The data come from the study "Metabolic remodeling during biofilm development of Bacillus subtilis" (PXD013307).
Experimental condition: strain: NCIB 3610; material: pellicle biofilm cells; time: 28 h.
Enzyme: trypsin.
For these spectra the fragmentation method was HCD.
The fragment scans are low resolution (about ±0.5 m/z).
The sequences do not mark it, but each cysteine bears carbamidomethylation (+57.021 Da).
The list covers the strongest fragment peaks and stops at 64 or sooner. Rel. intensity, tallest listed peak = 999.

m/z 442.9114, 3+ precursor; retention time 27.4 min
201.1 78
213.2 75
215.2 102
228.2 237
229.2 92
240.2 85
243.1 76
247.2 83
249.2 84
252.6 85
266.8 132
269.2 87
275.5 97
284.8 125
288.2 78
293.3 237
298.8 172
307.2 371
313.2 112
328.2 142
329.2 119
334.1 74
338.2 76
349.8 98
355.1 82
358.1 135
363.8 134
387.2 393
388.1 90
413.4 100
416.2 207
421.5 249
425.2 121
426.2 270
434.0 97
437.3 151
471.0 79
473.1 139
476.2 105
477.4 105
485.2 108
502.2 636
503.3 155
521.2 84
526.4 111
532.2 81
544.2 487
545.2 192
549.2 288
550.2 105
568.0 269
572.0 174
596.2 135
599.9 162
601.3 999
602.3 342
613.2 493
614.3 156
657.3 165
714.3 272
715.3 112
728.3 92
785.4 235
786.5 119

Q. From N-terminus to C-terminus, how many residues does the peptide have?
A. 11 residues in total.

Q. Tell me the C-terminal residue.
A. That is arginine (R).

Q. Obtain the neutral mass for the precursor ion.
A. Result 1325.712 Da; calc: (m/z − 1.00728) × 3.

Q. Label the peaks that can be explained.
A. y3 +LVR 387.2; y4 +D 502.2; y5 +V 601.3; y6 +I 714.3; y7²⁺ +H 426.2; y9²⁺ +AE 526.4; y10²⁺ +M(ox) 599.9; b4 476.2; b5 +H 613.2; b5²⁺ 307.2; b6²⁺ +I 363.8; b7²⁺ +V 413.4; b8²⁺ +D 471.0; y4-NH3 485.2; y3 iso1 388.1; y4 iso1 503.3; y5 iso1 602.3; b5 iso1 614.3; y6 iso1 715.3

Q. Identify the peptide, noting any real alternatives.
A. KM(ox)AEHIVDLVR
How sure: 99%